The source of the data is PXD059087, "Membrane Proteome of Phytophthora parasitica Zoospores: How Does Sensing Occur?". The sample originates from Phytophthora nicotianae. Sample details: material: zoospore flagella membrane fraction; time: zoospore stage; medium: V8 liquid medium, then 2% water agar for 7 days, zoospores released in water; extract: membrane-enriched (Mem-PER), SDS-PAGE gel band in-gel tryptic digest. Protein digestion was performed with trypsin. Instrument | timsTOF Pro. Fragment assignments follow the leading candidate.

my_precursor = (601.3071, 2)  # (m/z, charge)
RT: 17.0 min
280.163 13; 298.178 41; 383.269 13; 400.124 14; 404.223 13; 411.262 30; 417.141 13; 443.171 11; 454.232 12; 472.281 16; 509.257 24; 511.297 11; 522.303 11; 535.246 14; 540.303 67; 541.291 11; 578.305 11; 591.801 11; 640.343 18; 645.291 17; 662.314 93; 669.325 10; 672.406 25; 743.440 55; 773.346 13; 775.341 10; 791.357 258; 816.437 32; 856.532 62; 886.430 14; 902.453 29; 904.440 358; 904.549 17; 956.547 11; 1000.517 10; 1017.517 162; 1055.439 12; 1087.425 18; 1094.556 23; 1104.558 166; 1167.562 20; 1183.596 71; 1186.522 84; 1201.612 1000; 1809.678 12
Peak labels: {"precursor": 1201.612, "y_7": 904.440, "y_6": 791.357, "y_9": 1104.558, "y_8": 1017.517, "y_5": 662.314, "b_5": 540.303, "b_3": 298.178, "b_4": 411.262, "y_5-NH3": 645.291, "y_7-H2O": 886.430, "a_4": 383.269, "y_6-H2O": 773.346, "b_3-H2O": 280.163, "y_3": 404.223}
Ranking:
1. PSILEEETQR [confident, 99%]
Modifications: none | Elemental formula: C50H84N14O20 | Monoisotopic mass: 1200.5986 Da | Precursor mass error: +0.8 ppm | Explained intensity: 77% | Bonds covered: 6 of 9 | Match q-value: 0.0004 | Protein: V-type proton ATPase subunit G (AM587_10006518, W2G8G5) | Termini: one end was not made by the enzyme